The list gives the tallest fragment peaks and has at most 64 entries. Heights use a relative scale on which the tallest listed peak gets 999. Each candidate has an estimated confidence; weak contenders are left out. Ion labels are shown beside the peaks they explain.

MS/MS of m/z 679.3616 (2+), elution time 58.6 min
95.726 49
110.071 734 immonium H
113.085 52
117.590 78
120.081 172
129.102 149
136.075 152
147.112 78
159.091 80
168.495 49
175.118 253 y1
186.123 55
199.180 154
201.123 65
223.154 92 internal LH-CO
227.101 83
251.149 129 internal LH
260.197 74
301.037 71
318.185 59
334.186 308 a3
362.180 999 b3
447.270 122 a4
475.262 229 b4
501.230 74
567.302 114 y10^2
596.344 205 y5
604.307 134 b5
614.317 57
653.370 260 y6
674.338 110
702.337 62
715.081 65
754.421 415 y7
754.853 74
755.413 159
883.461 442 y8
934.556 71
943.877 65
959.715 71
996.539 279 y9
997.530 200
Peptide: [-17.0265]-QLHLETGPPNLR (0.99)
Mods: cyclisation to pyroglutamate on the N-terminus; Elemental formula: C60H96N18O18; Share of listed intensity explained: 66%; Organism: Nitrospira moscoviensis; Order not fixed by the main ion series: Q1-L2, P8-L11

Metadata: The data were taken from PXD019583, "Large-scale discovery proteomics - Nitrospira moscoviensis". Sample organism: Nitrospira moscoviensis. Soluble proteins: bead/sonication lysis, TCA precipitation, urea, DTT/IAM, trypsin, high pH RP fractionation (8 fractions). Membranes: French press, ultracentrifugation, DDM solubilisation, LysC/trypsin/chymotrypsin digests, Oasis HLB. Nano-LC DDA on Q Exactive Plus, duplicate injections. Recorded for this sample: run type: fraction series; strain: M-1; genome: NZ_CP011801.1; material: cells; medium: NOB mineral salts medium with nitrite; setting: membrane bioreactor, steady state; extract: soluble protein fraction, high pH reversed-phase fractionated; fraction: high pH fraction 5. Enzyme used for proteolysis: trypsin.